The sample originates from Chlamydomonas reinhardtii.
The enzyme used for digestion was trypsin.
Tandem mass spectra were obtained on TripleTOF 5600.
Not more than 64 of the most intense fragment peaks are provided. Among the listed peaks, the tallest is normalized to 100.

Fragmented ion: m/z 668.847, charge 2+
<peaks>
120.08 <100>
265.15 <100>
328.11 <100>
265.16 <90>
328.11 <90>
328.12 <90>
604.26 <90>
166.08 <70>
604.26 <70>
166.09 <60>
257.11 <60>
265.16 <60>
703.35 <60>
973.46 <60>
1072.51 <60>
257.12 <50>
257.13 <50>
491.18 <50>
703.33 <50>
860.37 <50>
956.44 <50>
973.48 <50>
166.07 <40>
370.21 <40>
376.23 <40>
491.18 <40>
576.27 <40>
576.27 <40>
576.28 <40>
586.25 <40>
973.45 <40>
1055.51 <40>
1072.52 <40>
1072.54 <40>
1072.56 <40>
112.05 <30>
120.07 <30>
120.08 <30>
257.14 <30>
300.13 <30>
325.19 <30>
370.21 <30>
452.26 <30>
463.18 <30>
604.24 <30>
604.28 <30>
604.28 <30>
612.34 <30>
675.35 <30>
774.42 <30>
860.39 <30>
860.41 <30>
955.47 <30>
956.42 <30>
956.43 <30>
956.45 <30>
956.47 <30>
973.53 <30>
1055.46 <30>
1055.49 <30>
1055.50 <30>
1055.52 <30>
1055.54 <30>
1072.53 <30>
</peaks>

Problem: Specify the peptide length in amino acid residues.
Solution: A total of 12 residues.

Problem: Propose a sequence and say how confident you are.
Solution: AANLPDDYLVVF
Estimated confidence: 0.99

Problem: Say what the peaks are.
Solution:
166.09 y1
265.16 y2
257.12 b3
370.21 b4
860.37 b8
973.46 b9
1072.53 b10
956.43 b9-NH3
1055.51 b10-NH3
120.08 Imm-F

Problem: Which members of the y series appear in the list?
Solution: y1 and y2.

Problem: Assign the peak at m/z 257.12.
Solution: m/z 257.12 is due to b3, that is, the first 3 residues (AAN), charge 1+.

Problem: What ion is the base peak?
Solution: The ion observed at m/z 120.08 is Imm-F. It represents the immonium ion of phenylalanine.